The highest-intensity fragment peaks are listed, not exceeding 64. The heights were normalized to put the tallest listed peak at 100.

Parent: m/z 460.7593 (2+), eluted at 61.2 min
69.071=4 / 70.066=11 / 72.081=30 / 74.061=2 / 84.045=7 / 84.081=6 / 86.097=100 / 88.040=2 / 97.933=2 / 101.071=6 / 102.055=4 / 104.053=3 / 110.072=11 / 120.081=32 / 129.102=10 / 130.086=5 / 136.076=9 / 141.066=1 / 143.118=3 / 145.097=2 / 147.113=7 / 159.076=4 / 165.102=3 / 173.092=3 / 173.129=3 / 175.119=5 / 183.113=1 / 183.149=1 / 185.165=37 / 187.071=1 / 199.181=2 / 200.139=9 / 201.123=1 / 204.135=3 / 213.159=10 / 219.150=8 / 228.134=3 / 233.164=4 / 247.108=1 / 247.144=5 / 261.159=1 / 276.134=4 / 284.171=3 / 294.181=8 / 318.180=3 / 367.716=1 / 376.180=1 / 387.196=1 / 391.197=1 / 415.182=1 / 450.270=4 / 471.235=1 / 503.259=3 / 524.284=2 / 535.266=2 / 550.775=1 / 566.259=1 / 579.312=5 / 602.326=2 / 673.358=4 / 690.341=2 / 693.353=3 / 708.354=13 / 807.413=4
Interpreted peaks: y1 = 147.113 | y2 = 294.181 | y4 = 450.270 | y5 = 579.312 | y6 = 708.354 | b2 = 213.159 | y1-H2O = 129.102 | y1-NH3 = 130.086 | y6-H2O = 690.341 | a2 = 185.165 | int. EG-CO = 159.076 | int. EG = 187.071 | int. VF-CO = 219.150 | int. VF = 247.144 | int. VEEG = 415.182 | V immonium = 72.081 | E-H2O immonium = 84.045 | K-NH3 immonium = 84.081 | L/I immonium = 86.097 | E immonium = 102.055 | F immonium = 120.081
Proposed peptide: LVEEGVFK [very strong, 99%]
PTMs: none
Elemental formula: C43H69N9O13
Calculated mass: 919.5015 Da
Error: +2.8 ppm
Matched intensity: 69%
Cleavages seen: 5 of 7
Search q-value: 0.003
Protein: Anoctamin (NEMVEDRAFT_v1g79192, A7REV0)
Observed mass: 919.504 Da
Residues whose order the peaks leave open: L1-V2, G5-V6

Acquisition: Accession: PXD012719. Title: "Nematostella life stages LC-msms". The sample is from Nematostella vectensis. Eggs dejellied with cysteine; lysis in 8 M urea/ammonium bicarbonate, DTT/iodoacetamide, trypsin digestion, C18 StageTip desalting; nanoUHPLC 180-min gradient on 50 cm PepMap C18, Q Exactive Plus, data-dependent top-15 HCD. Enzymatic digestion was performed using trypsin. Acquired with HCD fragmentation.